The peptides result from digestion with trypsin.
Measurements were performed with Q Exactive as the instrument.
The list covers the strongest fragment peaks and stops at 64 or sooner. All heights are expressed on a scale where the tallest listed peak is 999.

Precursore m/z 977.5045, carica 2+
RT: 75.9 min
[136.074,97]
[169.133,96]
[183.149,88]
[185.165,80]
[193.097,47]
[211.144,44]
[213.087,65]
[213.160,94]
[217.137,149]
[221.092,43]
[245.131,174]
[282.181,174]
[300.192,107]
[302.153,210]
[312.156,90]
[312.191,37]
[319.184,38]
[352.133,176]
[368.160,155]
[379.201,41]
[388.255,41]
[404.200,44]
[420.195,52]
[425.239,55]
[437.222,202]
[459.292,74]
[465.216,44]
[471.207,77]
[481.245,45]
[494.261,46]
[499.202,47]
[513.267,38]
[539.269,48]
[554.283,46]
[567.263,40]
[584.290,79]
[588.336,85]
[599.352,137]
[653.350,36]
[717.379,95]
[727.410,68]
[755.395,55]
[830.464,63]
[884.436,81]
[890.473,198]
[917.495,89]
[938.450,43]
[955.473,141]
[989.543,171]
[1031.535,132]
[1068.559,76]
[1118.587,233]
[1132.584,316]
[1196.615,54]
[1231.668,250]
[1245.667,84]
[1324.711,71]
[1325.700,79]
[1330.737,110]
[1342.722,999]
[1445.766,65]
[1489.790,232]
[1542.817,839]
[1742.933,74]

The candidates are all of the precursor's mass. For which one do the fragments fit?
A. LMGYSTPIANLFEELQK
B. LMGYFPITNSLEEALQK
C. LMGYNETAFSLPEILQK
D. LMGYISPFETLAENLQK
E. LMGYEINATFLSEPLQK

B
Matched b and y ions by option: 5 for A, 14 for B, 5 for C, 5 for D and 5 for E.

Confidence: almost certain
Fragment annotation:
388.255  y3
459.292  y4
588.336  y5
717.379  y6
830.464  y7
917.495  y8
1031.535  y9
1132.584  y10
1245.667  y11
1342.722  y12
1489.790  y13
245.131  b2
302.153  b3
465.216  b4
1324.711  y12-18
1325.700  y12-17
217.137  a2
437.222  a4
312.191  internal PIT
352.133  internal MGY
368.160  internal GYF
499.202  internal MGYF
513.267  internal PITNS
136.074  Imm-Y
Looks chimeric with: VISLPDVLEVYQPEVVR [z=2] - b2 213.160, b3 300.192, y5 599.352, y6 727.410, y7 890.473, y8 989.543, y9 1118.587, y10 1231.668, y11 1330.737, y12 1445.766, y13 1542.817, y15 1742.933